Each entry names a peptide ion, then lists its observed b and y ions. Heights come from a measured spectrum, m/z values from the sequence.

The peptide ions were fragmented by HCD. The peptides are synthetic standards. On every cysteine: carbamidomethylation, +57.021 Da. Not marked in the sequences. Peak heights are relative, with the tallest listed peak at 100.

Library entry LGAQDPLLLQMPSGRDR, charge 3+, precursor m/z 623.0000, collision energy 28
peak 171.113 13 "b2+"
peak 175.119 3 "y1+"
peak 242.150 5 "b3+"
peak 344.180 1 "y6++"
peak 370.208 3 "b4+"
peak 409.701 1 "y7++"
peak 473.730 2 "y8++"
peak 485.235 7 "b5+"
peak 530.272 5 "y9++"
peak 586.814 4 "y10++"
peak 643.356 4 "y11++"
peak 687.353 1 "y6+"
peak 691.882 100 "y12++"
peak 695.372 1 "b7+"
peak 749.396 44 "y13++"
peak 789.427 1 "b15++"
peak 808.456 1 "b8+"
peak 813.425 21 "y14++"
peak 848.944 13 "y15++"
peak 877.454 44 "y16++"

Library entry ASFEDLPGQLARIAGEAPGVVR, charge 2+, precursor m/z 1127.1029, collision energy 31
peak 175.119 12 "y1+"
peak 527.330 5 "y5+"
peak 550.214 4 "b5+"
peak 598.367 19 "y6+"
peak 654.891 1 "y13++"
peak 663.298 3 "b6+"
peak 784.431 2 "y8+"
peak 795.957 10 "y16++"
peak 852.499 100 "y17++"
peak 855.468 3 "y9+"
peak 910.013 6 "y18++"
peak 968.552 3 "y10+"
peak 1285.654 2 "b12+"
peak 1655.839 6 "b16+"
peak 1726.876 3 "b17+"

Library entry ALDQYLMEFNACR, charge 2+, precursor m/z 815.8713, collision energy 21
peak 175.119 14 "y1+"
peak 185.128 14 "b2+"
peak 300.155 13 "b3+"
peak 335.150 17 "y2+"
peak 406.187 14 "y3+"
peak 428.214 23 "b4+"
peak 520.230 40 "y4+"
peak 591.277 47 "b5+"
peak 666.297 11 "y10++"
peak 667.298 40 "y5+"
peak 704.361 31 "b6+"
peak 723.811 16 "y11++"
peak 780.353 6 "y12++"
peak 796.341 71 "y6+"
peak 835.402 17 "b7+"
peak 927.381 100 "y7+"
peak 964.444 11 "b8+"
peak 1040.465 83 "y8+"
peak 1111.513 13 "b9+"
peak 1203.529 37 "y9+"
peak 1225.556 6 "b10+"
peak 1446.614 6 "y11+"

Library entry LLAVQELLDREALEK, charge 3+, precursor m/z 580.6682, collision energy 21
peak 147.113 1 "y1+"
peak 227.175 22 "b2+"
peak 276.155 1 "y2+"
peak 298.213 4 "b3+"
peak 373.214 1 "y6++"
peak 389.239 1 "y3+"
peak 397.281 1 "b4+"
peak 430.727 1 "y7++"
peak 460.277 1 "y4+"
peak 487.269 1 "y8++"
peak 525.340 1 "b5+"
peak 543.811 1 "y9++"
peak 576.343 1 "b10++"
peak 589.319 1 "y5+"
peak 608.333 2 "y10++"
peak 640.864 1 "b11++"
peak 654.382 1 "b6+"
peak 672.362 10 "y11++"
peak 676.383 1 "b12++"
peak 721.896 13 "y12++"
peak 745.420 1 "y6+"
peak 757.415 100 "y13++"
peak 767.466 1 "b7+"
peak 813.957 10 "y14++"

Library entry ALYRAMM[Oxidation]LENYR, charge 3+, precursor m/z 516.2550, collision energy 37
peak 175.119 100 "y1+"
peak 185.128 40 "b2+"
peak 338.182 26 "y2+"
peak 452.225 47 "y3+"
peak 575.330 10 "b5+"
peak 581.268 25 "y4+"
peak 681.818 32 "y10++"
peak 694.352 35 "y5+"
peak 706.370 42 "b6+"
peak 853.406 10 "b7+"

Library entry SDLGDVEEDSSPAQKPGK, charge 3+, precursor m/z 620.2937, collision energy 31
peak 147.113 6 "y1+"
peak 203.066 30 "b2+"
peak 204.134 3 "y2+"
peak 301.187 34 "y3+"
peak 316.150 7 "b3+"
peak 363.219 18 "y7++"
peak 373.172 4 "b4+"
peak 406.735 3 "y8++"
peak 429.282 13 "y4+"
peak 450.251 4 "y9++"
peak 488.199 5 "b5+"
peak 507.764 3 "y10++"
peak 557.341 3 "y5+"
peak 572.286 8 "y11++"
peak 587.267 2 "b6+"
peak 636.807 18 "y12++"
peak 686.341 15 "y13++"
peak 716.310 2 "b7+"
peak 725.430 100 "y7+"
peak 743.855 15 "y14++"
peak 772.365 70 "y15++"
peak 812.462 12 "y8+"
peak 828.907 30 "y16++"
peak 886.421 4 "y17++"
peak 899.495 9 "y9+"
peak 1014.521 10 "y10+"
peak 1143.564 7 "y11+"
peak 1272.607 5 "y12+"